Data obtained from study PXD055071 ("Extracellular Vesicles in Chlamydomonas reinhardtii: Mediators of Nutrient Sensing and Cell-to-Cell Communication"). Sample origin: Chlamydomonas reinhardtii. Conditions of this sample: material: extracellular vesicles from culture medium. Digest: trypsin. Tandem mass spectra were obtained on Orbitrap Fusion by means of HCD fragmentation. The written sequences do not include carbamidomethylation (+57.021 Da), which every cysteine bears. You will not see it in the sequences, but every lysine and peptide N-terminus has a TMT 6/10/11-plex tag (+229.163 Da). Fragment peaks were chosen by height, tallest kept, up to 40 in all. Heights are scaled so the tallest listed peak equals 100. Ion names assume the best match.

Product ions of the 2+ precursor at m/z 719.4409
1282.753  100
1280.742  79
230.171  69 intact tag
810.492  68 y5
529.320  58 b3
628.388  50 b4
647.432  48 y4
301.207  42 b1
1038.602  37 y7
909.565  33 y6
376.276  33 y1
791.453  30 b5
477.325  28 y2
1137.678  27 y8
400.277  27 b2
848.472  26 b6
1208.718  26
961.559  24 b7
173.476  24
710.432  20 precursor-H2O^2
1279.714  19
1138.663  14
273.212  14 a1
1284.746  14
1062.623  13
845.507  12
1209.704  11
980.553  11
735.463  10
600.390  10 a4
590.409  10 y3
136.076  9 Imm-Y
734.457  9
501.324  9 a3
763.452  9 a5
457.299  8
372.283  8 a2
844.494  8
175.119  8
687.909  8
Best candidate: AVEVYGLTK
Est. probability: 0.99
Modified residues: only the fixed ones
Monoisotopic mass: 1436.8645 Da
Error: +1.9 ppm
Explained intensity: 65%
Bonds covered: 8 of 8
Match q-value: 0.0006
Source protein: ABC transporter domain-containing protein (CHLRE_14g613950v5, A0A2K3CXF3)
Position in protein: 580-588